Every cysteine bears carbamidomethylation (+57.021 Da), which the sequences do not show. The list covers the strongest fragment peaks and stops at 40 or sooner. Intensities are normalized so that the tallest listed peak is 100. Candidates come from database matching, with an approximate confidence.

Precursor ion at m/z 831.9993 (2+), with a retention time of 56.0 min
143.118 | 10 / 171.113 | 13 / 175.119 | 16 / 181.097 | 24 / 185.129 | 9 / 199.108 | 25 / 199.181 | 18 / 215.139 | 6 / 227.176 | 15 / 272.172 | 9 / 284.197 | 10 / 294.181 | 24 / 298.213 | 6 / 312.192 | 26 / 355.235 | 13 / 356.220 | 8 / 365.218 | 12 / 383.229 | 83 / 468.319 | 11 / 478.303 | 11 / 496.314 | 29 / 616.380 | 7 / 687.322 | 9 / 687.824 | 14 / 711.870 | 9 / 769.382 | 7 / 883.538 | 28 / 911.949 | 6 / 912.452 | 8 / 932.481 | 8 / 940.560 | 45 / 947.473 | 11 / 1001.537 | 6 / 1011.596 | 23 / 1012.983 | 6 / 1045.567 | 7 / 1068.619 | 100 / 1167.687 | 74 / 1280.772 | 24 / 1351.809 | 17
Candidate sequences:
1. PTIAIVGAGPGLGLSIAR (confidence 99%)
Monoisotopic mass: 1661.9828 Da; Precursor mass error: +0.7 ppm; Intensity explained: 81%; Cleavages seen: 10 of 17; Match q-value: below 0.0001; Protein: Short chain dehydrogenase (FRAAL2466, Q0RMY1); Position in protein: 2-19; Taxon: Frankia alni; Observed mass: 1661.984 Da; Residues the ladder does not order: P1-T2, P10-L12, G13-A17
Interpreted peaks:
143.118 | 10 n/a / 171.113 | 13 a(2) / 175.119 | 16 y(1) / 181.097 | 24 b(2)-H2O / 185.129 | 9 int IA / 199.108 | 25 b(2) / 199.181 | 18 n/a / 215.139 | 6 int TI / 227.176 | 15 n/a / 272.172 | 9 n/a / 284.197 | 10 a(3) / 294.181 | 24 b(3)-H2O / 298.213 | 6 int IAI / 312.192 | 26 b(3) / 355.235 | 13 a(4) / 356.220 | 8 n/a / 365.218 | 12 b(4)-H2O / 383.229 | 83 b(4) / 468.319 | 11 a(5) / 478.303 | 11 b(5)-H2O / 496.314 | 29 b(5) / 616.380 | 7 y(6) / 687.322 | 9 n/a / 687.824 | 14 n/a / 711.870 | 9 n/a / 769.382 | 7 n/a / 883.538 | 28 y(9) / 911.949 | 6 n/a / 912.452 | 8 n/a / 932.481 | 8 n/a / 940.560 | 45 y(10) / 947.473 | 11 n/a / 1001.537 | 6 n/a / 1011.596 | 23 y(11) / 1012.983 | 6 n/a / 1045.567 | 7 n/a / 1068.619 | 100 y(12) / 1167.687 | 74 y(13) / 1280.772 | 24 y(14) / 1351.809 | 17 y(15)

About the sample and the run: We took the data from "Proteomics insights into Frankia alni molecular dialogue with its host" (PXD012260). Species sampled: Frankia alni ACN14a. Protease: trypsin. What were the spectra measured on? Q Exactive.